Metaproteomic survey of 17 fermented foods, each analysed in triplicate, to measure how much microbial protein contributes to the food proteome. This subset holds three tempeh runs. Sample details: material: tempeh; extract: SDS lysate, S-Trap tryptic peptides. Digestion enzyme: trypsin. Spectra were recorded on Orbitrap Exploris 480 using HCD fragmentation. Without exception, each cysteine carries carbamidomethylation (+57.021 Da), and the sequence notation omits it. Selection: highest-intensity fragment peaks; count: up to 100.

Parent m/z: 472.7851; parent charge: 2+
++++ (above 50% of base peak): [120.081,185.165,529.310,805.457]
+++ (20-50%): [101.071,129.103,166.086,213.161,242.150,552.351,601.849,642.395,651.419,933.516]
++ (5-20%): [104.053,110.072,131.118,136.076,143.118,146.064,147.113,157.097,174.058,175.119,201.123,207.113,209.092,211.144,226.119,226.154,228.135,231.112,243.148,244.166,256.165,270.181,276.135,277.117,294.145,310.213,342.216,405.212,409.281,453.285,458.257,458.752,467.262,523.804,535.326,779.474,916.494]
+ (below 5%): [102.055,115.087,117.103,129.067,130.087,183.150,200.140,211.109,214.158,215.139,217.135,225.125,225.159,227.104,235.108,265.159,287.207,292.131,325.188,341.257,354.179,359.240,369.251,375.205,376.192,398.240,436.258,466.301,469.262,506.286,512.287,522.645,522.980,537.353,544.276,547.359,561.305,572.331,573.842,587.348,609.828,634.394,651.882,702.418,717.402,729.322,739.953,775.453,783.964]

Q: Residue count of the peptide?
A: The peptide has 8 residues.

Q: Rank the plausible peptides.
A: NKPLVVQF [0.98]

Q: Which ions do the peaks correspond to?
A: immonium F = 120.081 | b5 = 552.351 | immonium Q = 101.071 | y1 = 166.086 | b6 = 651.419 | int(PLV) = 310.213 | y2-H2O = 276.135 | y2-NH3 = 277.117 | b2-NH3 = 226.119 | int(PLVV) = 409.281 | b2 = 243.148 | b5-NH3 = 535.326 | b4 = 453.285 | y2 = 294.145 | b7 = 779.474 | b6-NH3 = 634.394 | b4-NH3 = 436.258 | y3-H2O = 375.205 | y6 = 702.418

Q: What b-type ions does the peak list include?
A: b2, b4, b5, b6 and b7.

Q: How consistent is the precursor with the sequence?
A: The calculated value is m/z 472.7818, and the resulting error is +6.9 ppm.

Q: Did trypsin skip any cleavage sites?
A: No, none.

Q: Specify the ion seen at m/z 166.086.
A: Ion: y1. m/z: 166.086. Corresponds to the last residue (F), charge 1+.